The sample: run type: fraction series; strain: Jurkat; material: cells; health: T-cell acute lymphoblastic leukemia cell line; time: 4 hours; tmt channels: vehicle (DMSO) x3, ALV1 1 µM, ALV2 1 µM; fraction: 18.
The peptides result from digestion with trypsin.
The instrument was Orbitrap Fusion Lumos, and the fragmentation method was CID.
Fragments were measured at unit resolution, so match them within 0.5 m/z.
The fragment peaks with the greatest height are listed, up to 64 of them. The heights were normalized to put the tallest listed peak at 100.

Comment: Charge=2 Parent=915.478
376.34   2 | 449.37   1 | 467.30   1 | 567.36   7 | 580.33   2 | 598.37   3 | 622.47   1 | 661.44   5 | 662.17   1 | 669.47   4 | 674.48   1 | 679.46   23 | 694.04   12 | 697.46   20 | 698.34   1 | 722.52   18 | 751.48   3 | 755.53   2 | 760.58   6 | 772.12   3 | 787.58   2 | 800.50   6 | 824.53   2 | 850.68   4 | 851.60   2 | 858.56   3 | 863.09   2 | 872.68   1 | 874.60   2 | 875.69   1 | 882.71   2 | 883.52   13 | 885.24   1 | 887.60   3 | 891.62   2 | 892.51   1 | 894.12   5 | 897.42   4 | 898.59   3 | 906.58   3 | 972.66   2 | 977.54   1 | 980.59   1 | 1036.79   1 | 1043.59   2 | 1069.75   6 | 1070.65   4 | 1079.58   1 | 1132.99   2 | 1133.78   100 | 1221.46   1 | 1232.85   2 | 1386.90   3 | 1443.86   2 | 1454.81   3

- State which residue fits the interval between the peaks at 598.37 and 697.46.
  Peak-to-peak difference 99.09; matches valine (V), residue mass 99.07.

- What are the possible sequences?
  TEGVGPGVPGEVEM[+15.9949]VK[+229.1629]
Estimated probability: 0.99
Other contenders: nothing close

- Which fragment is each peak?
  y1 376.34; y3 622.47; y4 751.48; y5 850.68; y8 1133.78; y8²⁺ 567.36; y11 1386.90; y11²⁺ 694.04; y12 1443.86; y12²⁺ 722.52; y13²⁺ 772.12; y14²⁺ 800.50; b7 598.37; b8 697.46; b11 980.59; b15 1454.81; b7-H2O 580.33; b8-H2O 679.46; a8 669.47; precursor-H2O²⁺ 906.58; b8 13C 698.34